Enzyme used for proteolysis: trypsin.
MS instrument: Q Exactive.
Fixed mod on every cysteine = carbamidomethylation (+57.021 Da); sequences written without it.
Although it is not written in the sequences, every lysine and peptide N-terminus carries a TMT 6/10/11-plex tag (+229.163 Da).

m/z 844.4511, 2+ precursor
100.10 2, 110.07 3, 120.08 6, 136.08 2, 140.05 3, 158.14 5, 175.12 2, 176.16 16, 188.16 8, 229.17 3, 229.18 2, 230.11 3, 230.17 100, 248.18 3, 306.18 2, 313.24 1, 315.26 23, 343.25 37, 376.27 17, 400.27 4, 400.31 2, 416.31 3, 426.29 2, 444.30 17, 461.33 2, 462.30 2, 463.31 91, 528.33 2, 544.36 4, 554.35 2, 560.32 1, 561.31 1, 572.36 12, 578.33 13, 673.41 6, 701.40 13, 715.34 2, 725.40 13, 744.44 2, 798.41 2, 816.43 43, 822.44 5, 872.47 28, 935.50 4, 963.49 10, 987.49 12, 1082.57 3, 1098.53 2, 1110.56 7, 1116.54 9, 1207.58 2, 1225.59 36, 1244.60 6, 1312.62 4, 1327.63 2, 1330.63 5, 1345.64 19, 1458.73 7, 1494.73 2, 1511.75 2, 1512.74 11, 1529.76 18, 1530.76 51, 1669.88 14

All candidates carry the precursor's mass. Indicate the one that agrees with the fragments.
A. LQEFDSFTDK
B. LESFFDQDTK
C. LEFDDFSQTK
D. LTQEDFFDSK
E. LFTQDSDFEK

Answer: D (LTQEDFFDSK).

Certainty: very strong, 99%
Fragment matches: 230.17 cleaved tag, 463.31 y2, 816.43 b5, 343.25 b1, 1225.59 b8, 872.47 y5, 315.26 a1, 1345.64 y9, 376.27 y1, 444.30 b2, 578.33 y3, 701.40 b4, 725.40 y4, 987.49 y6, 572.36 b3, 963.49 b6, 1116.54 y7, 1110.56 b7, 673.41 a4, 1244.60 y8, 120.08 imm F, 544.36 a3, 1312.62 b9, 935.50 a6, 416.31 a2, 1082.57 a7, 230.11 TQ internal, 554.35 b3-H2O, 1207.58 b8-H2O, 1327.63 y9-H2O, 798.41 b5-H2O, 1098.53 y7-H2O, 426.29 b2-H2O, 561.31 y3-NH3, 560.32 y3-H2O